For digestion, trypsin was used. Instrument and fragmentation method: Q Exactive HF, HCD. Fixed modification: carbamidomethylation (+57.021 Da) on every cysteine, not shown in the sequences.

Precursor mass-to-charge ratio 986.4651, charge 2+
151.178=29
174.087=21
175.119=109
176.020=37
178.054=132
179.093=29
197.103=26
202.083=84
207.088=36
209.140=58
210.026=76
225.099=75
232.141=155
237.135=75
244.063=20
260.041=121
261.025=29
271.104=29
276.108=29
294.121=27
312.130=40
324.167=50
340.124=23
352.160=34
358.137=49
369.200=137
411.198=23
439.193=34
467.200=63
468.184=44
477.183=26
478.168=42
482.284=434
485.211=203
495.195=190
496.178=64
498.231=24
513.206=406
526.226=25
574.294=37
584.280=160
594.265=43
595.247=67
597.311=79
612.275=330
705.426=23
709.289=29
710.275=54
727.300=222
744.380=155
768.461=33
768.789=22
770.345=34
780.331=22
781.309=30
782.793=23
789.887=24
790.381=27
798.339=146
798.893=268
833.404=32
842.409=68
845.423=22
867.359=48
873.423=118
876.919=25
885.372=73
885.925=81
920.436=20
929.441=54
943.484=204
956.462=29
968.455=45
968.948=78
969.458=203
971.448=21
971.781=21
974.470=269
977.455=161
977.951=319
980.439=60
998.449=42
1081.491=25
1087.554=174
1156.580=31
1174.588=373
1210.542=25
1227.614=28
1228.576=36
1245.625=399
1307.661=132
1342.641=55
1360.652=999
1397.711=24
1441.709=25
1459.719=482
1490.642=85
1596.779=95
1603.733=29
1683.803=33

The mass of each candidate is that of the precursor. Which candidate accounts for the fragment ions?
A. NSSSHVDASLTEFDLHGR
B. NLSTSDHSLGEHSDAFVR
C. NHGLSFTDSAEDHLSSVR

Candidate A: NSSSHVDASLTEFDLHGR.

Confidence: 99%
Explained peaks:
y1: 175.119
y2: 232.141
y3: 369.200
y4: 482.284
y5: 597.311
y6: 744.380
y7: 873.423
y8: 974.470
y9: 1087.554
y10: 1174.588
y11: 1245.625
y12: 1360.652
y13: 1459.719
y14: 1596.779
y14^2: 798.893
y15: 1683.803
y15^2: 842.409
y16^2: 885.925
y17^2: 929.441
b2: 202.083
b5: 513.206
b6: 612.275
b7: 727.300
b8: 798.339
b9: 885.372
b10: 998.449
b14: 1490.642
b15: 1603.733
y8-H2O: 956.462
y10-H2O: 1156.580
y11-H2O: 1227.614
y12-H2O: 1342.641
y13-H2O: 1441.709
y14-H2O^2: 789.887
y14-NH3^2: 790.381
y15-H2O^2: 833.404
y16-H2O^2: 876.919
y17-H2O^2: 920.436
b3-H2O: 271.104
b4-H2O: 358.137
b5-H2O: 495.195
b5-NH3: 496.178
b6-H2O: 594.265
b6-NH3: 595.247
b7-H2O: 709.289
b7-NH3: 710.275
b8-H2O: 780.331
b8-NH3: 781.309
b9-H2O: 867.359
b10-H2O: 980.439
b11-H2O: 1081.491
b12-H2O: 1210.542
a2: 174.087
a5: 485.211
a6: 584.280
a8: 770.345
precursor-H2O^2: 977.455
precursor-NH3^2: 977.951
SH-CO internal: 197.103
SH-H2O internal: 207.088
HV-CO internal: 209.140
SH internal: 225.099
HV internal: 237.135
SSH-H2O internal: 294.121
SSH internal: 312.130
SHV internal: 324.167
HVD internal: 352.160
SSHV internal: 411.198
SHVD internal: 439.193